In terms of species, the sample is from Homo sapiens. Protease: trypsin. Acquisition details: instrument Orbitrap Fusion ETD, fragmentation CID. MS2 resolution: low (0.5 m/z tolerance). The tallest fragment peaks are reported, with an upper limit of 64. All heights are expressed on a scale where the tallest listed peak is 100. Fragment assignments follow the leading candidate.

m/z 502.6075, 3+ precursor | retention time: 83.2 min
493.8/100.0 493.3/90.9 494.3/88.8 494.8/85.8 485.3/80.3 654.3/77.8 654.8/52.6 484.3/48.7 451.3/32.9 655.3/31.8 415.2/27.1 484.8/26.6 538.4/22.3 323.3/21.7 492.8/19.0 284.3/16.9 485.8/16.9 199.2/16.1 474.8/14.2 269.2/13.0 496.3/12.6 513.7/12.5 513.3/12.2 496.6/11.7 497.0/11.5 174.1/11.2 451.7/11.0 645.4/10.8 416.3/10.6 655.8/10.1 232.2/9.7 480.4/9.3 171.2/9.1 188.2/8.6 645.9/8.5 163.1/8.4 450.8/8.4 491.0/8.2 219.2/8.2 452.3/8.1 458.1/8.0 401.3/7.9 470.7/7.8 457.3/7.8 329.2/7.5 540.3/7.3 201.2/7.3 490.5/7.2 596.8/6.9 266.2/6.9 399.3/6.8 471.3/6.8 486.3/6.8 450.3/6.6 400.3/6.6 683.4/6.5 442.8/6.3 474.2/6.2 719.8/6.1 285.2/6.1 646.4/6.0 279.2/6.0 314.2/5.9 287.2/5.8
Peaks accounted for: a2 (171.2), b2 (199.2), b3 (314.2), y1 (451.3), y6 2+ (474.8), b9 2+ (484.8), prec-H2O 3+ (496.6), y2 (538.4), y8 2+ (596.8), y9 2+ (654.3)
Call: VVDLMAHMASK(itraq8), 99%
Calculated mass: 1504.8049 Da | Mass error: -2.8 ppm | Backbone bonds with an ion: 5 of 10 | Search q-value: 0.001 | Protein: Glyceraldehyde-3-phosphate dehydrogenase (GAPDH, P04406) | Taxon: Homo sapiens